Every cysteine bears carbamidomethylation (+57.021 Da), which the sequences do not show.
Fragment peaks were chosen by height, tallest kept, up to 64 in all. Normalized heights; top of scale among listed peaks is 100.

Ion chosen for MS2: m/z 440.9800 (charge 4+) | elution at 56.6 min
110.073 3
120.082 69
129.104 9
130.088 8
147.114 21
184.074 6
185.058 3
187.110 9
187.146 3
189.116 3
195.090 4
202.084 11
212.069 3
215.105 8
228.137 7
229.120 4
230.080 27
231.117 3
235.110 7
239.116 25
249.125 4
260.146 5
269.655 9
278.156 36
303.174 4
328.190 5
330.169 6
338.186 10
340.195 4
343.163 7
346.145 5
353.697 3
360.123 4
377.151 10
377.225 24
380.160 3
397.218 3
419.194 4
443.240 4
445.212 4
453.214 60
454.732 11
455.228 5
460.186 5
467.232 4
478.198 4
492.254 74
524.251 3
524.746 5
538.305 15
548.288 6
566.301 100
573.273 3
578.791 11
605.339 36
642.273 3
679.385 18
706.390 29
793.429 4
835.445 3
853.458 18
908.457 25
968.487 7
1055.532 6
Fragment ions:
mz,ion
147.114,y1 +K
278.156,y2 +M
377.225,y3 +V
189.116,y3^2
492.254,y4 +D
605.339,y5 +L
303.174,y5^2
706.390,y6 +T
353.697,y6^2
853.458,y7 +F
968.487,y8 +D
239.116,b2 +TH
338.186,b3 +V
453.214,b4 +D
566.301,b5 +I
679.385,b6 +L
340.195,b6^2
793.429,b7 +N
397.218,b7^2
908.457,b8 +D
454.732,b8^2
1055.532,b9 +F
578.791,b10^2 +T
129.104,y1-18
130.088,y1-17
260.146,y2-18
835.445,y7-18
548.288,b5-18
538.305,a5
187.110,int. VD-28
202.084,int. ND-28
215.105,int. VD
228.137,int. LN
229.120,int. DI
230.080,int. ND
231.117,int. VM
249.125,int. FT
328.190,int. VDI
330.169,int. TLD
343.163,int. LND
346.145,int. DVM
377.151,int. NDF
478.198,int. NDFT
110.073,imm(H)
120.082,imm(F)
Assignment: THVDILNDFTLDVMK (prob. 99%)
Organism: Homo sapiens

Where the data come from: The sample derives from Homo sapiens. Peptides were generated by digestion with trypsin. Precursor fragmentation: HCD.